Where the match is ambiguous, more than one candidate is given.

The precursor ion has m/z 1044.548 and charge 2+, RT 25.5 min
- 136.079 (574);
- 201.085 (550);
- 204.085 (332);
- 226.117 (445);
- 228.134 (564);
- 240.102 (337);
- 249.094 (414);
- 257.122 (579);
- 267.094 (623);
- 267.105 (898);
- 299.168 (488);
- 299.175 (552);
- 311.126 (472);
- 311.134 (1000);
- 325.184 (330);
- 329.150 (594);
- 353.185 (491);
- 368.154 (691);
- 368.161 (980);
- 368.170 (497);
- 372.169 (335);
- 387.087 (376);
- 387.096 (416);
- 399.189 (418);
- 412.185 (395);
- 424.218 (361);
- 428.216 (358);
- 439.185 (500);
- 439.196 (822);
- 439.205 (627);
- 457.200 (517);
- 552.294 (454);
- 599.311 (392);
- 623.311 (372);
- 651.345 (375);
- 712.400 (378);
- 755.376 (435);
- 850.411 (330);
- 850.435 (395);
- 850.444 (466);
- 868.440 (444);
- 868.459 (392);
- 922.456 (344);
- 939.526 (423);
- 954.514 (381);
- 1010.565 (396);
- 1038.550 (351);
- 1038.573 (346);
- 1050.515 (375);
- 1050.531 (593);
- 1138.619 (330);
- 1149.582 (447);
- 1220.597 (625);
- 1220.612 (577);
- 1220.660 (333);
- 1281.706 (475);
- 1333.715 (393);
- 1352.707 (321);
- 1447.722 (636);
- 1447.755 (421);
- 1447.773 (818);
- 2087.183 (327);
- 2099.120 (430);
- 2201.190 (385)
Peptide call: EAQGALANIAVDKANLEIM[Oxidation]T, high
Monoisotopic mass: 2087.0569 Da; Matched intensity: 36%; Bond coverage: 10 of 19; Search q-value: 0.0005; Taxon: Homo sapiens; Precursor neutral mass: 2087.081 Da; Order taken from the database: E1-A2, G4-A5, L6-A7, D12-A14, N15-I18, M19-T20
Assigned peaks: 201.085 = b2 | 249.094 = y2-H2O | 267.105 = y2 | 311.134 = b3-H2O | 329.150 = b3 | 368.154 = b4-H2O | 428.216 = ANLE internal | 439.196 = b5-H2O | 457.200 = b5 | 623.311 = b7-H2O | 755.376 = b8 | 850.444 = b9-H2O | 868.459 = b9 | 922.456 = b10-NH3 | 1010.565 = a11 | 1038.550 = b11 | 1050.515 = y9 | 1149.582 = y10 | 1220.612 = y11 | 1333.715 = y12 | 1352.707 = b14 | 1447.755 = y13

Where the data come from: Origin (species): Homo sapiens. The sample: run type: fraction series; strain: IHW09090; material: HLA-homozygous B lymphoblastoid cells; medium: RPMI with 15% fetal bovine serum and sodium pyruvate; extract: HLA-DQ-bound peptides (SPVL3 antibody affinity eluate); fraction: RP-HPLC fraction 24. Digestion protocol: none (no protease). Acquisition instrument: TripleTOF 5600.